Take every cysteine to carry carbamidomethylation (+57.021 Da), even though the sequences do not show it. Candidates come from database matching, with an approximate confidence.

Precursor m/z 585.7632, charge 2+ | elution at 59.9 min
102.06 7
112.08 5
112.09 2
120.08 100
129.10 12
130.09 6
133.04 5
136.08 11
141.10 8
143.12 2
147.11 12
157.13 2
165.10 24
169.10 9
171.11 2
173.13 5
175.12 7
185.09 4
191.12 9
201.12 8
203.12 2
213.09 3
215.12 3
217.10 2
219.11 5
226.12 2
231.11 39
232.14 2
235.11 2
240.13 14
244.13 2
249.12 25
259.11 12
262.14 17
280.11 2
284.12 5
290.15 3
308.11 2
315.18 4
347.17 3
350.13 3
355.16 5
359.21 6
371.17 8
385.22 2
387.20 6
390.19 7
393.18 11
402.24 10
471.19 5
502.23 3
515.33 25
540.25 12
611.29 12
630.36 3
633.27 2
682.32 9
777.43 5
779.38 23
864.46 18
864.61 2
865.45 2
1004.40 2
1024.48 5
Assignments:
mz,ion
102.06,a(1)
120.08,immonium F
129.10,y(1)-18
130.09,y(1)-17
141.10,internal PA-28
147.11,y(1)
169.10,internal PA
185.09,internal DP-28
191.12,internal AF-28
213.09,internal DP
219.11,internal AF
240.13,internal PAA
244.13,y(2)-18
249.12,a(2)
259.11,b(2)-18
262.14,y(2)
284.12,internal DPA
290.15,internal AAF
355.16,internal DPAA
387.20,internal PAAF
390.19,y(7)^2
393.18,y(3)
471.19,b(4)-18
540.25,y(4)
611.29,y(5)
633.27,internal PAAFMD
682.32,y(6)
779.38,y(7)
Proposed sequence: EFDPAAFMDK (high)
Calculated monoisotopic mass: 1169.5063 Da | Mass error: +4.7 ppm | Explained intensity: 60% | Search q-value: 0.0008
Probable co-eluting peptide: FCSFDIGLGR [z=2] - y(1) 175.12, y(2) 232.14, b(2) 308.11, y(4) 402.24, y(5) 515.33, y(6) 630.36, y(7) 777.43, y(8) 864.46

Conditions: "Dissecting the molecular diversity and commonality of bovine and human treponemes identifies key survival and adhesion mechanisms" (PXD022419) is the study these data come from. Sample conditions: organism: Treponema sp. T19; material: cell pellet. Peptides were produced with trypsin as the protease. Acquired on Q Exactive.